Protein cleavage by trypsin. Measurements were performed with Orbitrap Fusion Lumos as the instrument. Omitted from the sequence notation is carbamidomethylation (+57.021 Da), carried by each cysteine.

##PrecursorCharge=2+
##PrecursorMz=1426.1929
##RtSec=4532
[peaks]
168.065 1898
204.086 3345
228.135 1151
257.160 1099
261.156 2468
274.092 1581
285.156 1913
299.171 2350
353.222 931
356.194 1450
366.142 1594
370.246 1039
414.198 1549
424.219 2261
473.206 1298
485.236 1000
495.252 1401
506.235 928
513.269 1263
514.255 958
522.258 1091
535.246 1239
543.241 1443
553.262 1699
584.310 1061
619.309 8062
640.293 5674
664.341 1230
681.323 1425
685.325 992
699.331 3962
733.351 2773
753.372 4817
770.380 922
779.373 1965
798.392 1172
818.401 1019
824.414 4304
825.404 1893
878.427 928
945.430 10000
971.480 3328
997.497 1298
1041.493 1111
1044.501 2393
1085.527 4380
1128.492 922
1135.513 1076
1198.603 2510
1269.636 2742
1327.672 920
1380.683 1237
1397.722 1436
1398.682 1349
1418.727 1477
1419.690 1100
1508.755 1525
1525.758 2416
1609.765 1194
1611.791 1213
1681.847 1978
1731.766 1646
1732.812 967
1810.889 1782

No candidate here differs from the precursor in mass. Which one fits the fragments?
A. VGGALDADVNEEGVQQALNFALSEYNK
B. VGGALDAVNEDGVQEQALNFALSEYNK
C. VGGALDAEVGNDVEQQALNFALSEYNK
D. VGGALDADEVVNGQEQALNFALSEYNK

VGGALDADVNEEGVQQALNFALSEYNK, option A.

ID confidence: very strong
Fragment ions:
261.156 → y2
424.219 → y3
553.262 → y4
640.293 → y5
753.372 → y6
824.414 → y7
971.480 → y8
1085.527 → y9
1198.603 → y10
1269.636 → y11
1397.722 → y12
1525.758 → y13
1681.847 → y15
1810.889 → y16
285.156 → b4
513.269 → b6
584.310 → b7
699.331 → b8
798.392 → b9
1041.493 → b11
535.246 → y4-H2O
1380.683 → y12-NH3
1508.755 → y13-NH3
495.252 → b6-H2O
681.323 → b8-H2O
257.160 → a4
228.135 → VQ internal
299.171 → ALN internal
356.194 → VQQ internal
414.198 → EGVQ internal